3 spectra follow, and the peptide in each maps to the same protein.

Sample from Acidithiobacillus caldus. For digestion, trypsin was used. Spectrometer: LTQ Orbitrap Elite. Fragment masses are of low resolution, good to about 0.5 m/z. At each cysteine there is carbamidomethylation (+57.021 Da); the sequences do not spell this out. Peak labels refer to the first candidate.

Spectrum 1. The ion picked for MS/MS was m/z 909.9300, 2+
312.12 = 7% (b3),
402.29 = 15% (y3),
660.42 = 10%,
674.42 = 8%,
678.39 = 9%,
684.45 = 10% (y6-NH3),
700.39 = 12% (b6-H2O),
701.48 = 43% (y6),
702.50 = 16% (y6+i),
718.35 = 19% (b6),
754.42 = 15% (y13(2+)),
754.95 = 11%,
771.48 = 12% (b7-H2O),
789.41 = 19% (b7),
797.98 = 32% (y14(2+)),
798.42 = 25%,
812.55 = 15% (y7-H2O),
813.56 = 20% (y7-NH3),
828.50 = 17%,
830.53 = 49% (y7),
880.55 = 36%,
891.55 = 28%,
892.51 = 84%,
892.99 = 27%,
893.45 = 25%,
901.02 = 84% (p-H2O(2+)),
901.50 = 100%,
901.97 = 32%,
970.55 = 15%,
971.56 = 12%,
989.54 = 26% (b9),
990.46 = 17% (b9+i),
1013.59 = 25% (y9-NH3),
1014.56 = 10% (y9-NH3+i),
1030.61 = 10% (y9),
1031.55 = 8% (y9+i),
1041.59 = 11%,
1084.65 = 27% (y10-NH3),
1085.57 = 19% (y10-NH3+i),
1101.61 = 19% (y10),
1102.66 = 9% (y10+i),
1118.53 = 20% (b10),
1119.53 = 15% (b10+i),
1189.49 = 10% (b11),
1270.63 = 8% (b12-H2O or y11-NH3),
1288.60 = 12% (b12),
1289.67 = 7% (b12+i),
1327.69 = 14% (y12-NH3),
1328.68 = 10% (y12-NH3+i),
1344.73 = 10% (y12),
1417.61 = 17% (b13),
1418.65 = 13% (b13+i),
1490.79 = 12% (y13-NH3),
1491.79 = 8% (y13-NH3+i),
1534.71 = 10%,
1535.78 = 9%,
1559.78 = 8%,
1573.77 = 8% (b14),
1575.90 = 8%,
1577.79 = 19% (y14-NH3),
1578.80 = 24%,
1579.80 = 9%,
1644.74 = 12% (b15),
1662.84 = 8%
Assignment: SHSYGWAAEEAVERAR - high

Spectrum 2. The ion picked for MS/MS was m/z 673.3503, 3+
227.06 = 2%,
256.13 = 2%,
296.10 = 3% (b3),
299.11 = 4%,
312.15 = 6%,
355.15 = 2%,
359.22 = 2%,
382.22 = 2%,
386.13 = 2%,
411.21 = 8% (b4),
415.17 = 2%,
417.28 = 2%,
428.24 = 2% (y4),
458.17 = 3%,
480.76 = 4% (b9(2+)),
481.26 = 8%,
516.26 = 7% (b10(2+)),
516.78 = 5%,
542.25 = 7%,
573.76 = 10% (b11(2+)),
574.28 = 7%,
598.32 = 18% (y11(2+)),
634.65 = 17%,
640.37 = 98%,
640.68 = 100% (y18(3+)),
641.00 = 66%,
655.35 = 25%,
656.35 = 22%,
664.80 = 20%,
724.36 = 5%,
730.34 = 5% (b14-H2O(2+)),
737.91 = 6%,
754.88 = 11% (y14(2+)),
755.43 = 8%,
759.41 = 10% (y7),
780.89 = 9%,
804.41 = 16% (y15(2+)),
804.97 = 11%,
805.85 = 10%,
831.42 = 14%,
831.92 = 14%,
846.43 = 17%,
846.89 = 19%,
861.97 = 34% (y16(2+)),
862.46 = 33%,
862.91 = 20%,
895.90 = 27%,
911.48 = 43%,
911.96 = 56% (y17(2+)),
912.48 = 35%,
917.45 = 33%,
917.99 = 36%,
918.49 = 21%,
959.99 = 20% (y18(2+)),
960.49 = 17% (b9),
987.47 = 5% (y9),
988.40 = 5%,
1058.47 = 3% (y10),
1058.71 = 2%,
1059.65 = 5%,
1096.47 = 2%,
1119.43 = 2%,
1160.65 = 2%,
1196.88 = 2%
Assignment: VPVDVEAIHADLMSLSGHK - high

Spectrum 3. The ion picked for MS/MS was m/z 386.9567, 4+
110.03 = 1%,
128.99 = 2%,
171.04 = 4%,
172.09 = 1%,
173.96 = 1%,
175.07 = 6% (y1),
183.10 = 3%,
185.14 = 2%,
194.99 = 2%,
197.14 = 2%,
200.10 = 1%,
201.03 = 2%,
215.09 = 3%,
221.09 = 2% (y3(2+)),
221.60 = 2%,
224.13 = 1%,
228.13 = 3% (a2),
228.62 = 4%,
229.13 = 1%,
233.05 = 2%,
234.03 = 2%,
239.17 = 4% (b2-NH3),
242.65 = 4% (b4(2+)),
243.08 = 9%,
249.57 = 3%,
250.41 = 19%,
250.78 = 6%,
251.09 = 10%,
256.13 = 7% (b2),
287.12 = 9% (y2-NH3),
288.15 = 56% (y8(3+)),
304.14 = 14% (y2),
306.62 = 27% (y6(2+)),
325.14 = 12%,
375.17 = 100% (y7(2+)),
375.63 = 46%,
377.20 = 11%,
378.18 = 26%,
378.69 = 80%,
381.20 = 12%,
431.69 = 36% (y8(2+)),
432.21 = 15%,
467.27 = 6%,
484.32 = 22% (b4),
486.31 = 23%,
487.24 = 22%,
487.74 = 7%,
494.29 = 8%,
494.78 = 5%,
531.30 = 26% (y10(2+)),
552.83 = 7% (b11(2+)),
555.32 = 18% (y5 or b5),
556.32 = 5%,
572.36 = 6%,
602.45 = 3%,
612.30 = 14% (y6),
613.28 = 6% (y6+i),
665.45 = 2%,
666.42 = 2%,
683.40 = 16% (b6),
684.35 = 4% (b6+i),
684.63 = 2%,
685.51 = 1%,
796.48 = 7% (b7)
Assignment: VRVEAQIHGGGHER - high

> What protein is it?
Cysteine desulfurase IscS (iscS, A0A1E7YX73).

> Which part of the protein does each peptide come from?
SHSYGWAAEEAVERAR (57-72), VPVDVEAIHADLMSLSGHK (205-223), VRVEAQIHGGGHER (241-254).

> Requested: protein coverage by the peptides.
Coverage 12% (49/422 residues).